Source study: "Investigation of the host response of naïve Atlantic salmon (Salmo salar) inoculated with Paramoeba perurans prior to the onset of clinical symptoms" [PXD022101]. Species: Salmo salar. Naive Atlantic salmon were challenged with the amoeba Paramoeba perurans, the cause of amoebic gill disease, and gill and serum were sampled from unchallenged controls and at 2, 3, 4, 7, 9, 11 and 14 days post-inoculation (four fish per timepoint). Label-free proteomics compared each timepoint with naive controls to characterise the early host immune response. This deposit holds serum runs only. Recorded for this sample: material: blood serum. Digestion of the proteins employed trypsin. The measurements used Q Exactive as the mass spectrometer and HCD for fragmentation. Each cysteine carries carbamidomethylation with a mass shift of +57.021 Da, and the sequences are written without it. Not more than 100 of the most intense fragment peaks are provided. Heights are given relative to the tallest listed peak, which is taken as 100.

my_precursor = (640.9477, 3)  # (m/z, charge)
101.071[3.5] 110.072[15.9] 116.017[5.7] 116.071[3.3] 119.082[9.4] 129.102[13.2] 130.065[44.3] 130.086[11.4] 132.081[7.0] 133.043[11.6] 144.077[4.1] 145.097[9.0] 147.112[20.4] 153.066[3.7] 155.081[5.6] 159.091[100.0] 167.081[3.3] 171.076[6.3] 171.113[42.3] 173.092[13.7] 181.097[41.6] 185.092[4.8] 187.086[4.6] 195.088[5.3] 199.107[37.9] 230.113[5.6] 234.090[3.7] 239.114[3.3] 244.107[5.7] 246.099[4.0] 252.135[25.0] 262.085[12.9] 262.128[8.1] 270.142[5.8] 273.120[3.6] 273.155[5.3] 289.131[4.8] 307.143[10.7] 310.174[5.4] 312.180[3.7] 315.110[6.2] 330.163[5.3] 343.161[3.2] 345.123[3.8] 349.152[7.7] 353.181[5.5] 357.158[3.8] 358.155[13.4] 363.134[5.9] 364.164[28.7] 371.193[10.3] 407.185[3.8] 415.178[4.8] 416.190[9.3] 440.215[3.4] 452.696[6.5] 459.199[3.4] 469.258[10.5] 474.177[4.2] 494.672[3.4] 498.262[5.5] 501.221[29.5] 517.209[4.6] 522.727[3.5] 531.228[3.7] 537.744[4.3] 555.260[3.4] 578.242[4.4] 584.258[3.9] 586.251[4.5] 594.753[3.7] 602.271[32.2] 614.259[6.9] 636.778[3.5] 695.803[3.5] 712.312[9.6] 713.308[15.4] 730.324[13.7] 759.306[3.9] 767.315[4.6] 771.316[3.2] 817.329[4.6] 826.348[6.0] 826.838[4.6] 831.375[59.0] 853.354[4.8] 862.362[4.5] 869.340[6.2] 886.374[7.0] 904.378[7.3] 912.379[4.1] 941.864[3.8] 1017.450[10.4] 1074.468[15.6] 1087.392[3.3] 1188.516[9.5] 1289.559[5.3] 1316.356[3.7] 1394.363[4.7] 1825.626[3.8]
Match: PTATCTTNGWTQTHGCK
Probability: 99%
Modifications: only the fixed ones; Elemental formula: C78H121N25O28S2; Mass error: -2.2 ppm; Bond coverage: 16 of 16; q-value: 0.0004
Fragment annotation:
ion	m/z
immonium Q	101.071
immonium H	110.072
y1-18	129.102
y1-17	130.086
immonium C(cam)	133.043
int. TA-28	145.097
y1	147.112
int. TA-18	155.081
immonium W	159.091
a2	171.113
int. TA	173.092
b2-18	181.097
int. HG	195.088
b2	199.107
int. TQ	230.113
int. TC-28	234.090
int. TH	239.114
int. GW	244.107
b3-18	252.135
int. TC	262.085
b3	270.142
int. TNG	273.120
y2-18	289.131
y2	307.143
int. TCT-18	345.123
b4-18	353.181
y6-17^2+	357.158
int. TCT	363.134
y3	364.164
b4	371.193
y7-18^2+	407.185
y7^2+	416.190
int. TNGW	459.199
y4	501.221
b5	531.228
y9^2+	537.744
y5-18	584.258
y10-17^2+	586.251
y10^2+	594.753
y5	602.271
b6-18	614.259
y11-17^2+	636.778
y12^2+	695.803
y6-18	712.312
y6-17	713.308
y6	730.324
y13-17^2+	767.315
y14^2+	826.348
y7	831.375
y15-17^2+	853.354
b9-18	886.374
b9	904.378
y16^2+	912.379
y8	1017.450
y9	1074.468
y10	1188.516
y11	1289.559